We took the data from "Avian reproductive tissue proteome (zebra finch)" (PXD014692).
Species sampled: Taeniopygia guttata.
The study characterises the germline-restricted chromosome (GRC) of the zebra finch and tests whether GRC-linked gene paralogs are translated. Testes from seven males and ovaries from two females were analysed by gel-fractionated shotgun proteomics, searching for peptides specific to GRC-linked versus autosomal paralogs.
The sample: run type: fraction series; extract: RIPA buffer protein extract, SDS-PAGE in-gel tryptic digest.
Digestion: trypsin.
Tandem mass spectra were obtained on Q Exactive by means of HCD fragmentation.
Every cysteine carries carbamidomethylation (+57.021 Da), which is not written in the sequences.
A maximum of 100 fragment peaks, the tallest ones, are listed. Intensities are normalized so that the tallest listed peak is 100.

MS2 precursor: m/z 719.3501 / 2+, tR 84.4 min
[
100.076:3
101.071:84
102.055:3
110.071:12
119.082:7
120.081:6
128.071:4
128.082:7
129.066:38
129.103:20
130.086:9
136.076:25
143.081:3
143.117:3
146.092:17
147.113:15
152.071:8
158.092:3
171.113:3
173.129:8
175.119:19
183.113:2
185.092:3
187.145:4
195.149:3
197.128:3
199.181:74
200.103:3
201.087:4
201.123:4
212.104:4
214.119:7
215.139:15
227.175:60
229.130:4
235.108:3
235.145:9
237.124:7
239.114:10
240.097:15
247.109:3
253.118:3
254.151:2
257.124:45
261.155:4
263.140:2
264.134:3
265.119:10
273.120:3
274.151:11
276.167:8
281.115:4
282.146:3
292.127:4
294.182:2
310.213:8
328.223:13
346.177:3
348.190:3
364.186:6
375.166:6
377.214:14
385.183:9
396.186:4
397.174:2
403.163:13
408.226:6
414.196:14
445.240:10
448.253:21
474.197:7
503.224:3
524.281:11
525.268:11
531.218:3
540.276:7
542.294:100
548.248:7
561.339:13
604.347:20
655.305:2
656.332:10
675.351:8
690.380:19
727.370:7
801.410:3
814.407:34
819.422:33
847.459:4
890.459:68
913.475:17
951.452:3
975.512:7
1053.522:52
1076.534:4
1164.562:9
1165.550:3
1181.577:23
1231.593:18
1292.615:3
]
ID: GAQQYAEELATTR, probability 99%
Modifications: none | Formula: C60H96N18O23 | Precursor error: -2.7 ppm | Matched intensity: 43% | Cleavages seen: 11 of 12 | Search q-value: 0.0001 | Protein: Golgi-associated plant pathogenesis-related protein 1 (GLIPR2, H0ZEY4) | Location: 58-70 | Species: Taeniopygia guttata
Explained peaks:
m/z 101.071: a2+
m/z 102.055: imm E
m/z 129.066: b2+
m/z 136.076: imm Y
m/z 158.092: y1-NH3+
m/z 175.119: y1+
m/z 200.103: internal-AQ
m/z 201.087: internal-AE
m/z 229.130: a3+
m/z 235.108: internal-YA
m/z 239.114: b3-H2O+
m/z 240.097: b3-NH3+
m/z 257.124: b3+
m/z 264.134: internal-QY-CO
m/z 276.167: y2+
m/z 292.127: internal-QY
m/z 377.214: y3+
m/z 385.183: b4+
m/z 448.253: y4+
m/z 531.218: b5-NH3+
m/z 548.248: b5+
m/z 561.339: y5+
m/z 690.380: y6+
m/z 801.410: y7-H2O+
m/z 819.422: y7+
m/z 890.459: y8+
m/z 1053.522: y9+
m/z 1164.562: y10-NH3+
m/z 1181.577: y10+
m/z 1292.615: y11-NH3+